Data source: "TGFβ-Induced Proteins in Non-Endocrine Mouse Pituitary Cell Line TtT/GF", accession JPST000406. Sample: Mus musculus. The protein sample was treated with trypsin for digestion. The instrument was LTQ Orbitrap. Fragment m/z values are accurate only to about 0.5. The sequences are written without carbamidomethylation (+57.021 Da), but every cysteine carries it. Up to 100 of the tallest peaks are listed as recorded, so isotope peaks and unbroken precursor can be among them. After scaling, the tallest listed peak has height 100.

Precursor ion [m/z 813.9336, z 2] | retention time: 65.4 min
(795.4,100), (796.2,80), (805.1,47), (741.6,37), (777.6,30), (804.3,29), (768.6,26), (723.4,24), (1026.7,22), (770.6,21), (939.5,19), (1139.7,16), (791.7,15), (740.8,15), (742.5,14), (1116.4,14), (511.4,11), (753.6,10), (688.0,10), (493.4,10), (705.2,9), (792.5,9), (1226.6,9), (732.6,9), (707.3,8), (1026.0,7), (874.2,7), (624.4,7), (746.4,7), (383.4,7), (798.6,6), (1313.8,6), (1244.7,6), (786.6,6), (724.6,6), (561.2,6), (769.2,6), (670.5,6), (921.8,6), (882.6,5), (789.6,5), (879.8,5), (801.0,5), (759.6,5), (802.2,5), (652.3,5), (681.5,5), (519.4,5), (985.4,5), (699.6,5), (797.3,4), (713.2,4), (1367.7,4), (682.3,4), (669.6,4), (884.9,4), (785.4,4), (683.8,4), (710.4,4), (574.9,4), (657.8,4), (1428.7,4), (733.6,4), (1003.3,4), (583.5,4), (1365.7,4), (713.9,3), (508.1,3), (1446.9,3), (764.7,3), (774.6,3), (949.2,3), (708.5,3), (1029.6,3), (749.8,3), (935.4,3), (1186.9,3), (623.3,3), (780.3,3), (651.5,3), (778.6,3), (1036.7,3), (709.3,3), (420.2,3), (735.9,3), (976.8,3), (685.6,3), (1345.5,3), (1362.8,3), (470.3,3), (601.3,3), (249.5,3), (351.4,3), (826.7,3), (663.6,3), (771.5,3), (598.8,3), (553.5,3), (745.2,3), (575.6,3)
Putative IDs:
  SILSSLSGEELQTTR(+6.02) (0.99)
Modified residues: a heavy SILAC label on R15
Calculated mass: 1625.8568 Da
Intensity explained: 26%
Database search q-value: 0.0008
Species: Mus musculus
Measured neutral mass: 1625.853 Da
Residues the ladder does not order: none
Fragment assignments:
precursor-H2O++	805.1
y9	1026.7
y14++	770.6
y8	939.5
y10	1139.7
b11	1116.4
y4	511.4
y6	753.6
y4-H2O	493.4
y13-H2O++	705.2
y11	1226.6
y5	624.4
y12	1313.8
b12	1244.7
b7-H2O	670.5
y7	882.6
b14-H2O	1428.7
b6-H2O	583.5
b14	1446.9
b6	601.3